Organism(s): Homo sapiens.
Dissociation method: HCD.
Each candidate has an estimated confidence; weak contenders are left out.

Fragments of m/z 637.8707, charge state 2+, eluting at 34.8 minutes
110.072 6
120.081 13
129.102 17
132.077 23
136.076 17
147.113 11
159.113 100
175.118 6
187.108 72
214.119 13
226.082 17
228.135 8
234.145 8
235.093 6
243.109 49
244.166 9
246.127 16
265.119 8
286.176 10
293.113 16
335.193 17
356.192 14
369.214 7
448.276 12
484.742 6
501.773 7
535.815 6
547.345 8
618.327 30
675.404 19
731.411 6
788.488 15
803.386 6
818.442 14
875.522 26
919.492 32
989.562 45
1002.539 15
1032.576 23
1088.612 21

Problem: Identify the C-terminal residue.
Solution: Lysine [K].

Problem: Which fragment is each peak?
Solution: 129.10 y1-H2O, 147.11 y1, 159.11 a2, 187.11 b2, 214.12 internal VN, 228.14 internal QV, 234.15 y2, 286.18 b3, 335.19 y3, 448.28 y4, 535.82 y10-H2O^2, 547.35 y5, 675.40 y6, 788.49 y7, 875.52 y8, 989.56 y9

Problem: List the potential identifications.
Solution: SVVNSIQVLTSK - almost certain

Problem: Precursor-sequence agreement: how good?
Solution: The calculated m/z is 637.8694, so the error is +2.1 ppm.

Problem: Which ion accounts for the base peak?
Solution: Ion a2 is the peak at m/z 159.113: the first 2 residues (SV), charge 1+, minus CO.

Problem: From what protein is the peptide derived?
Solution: Ribosome-binding protein 1 (RRBP1, Q9P2E9), residues 155 to 166.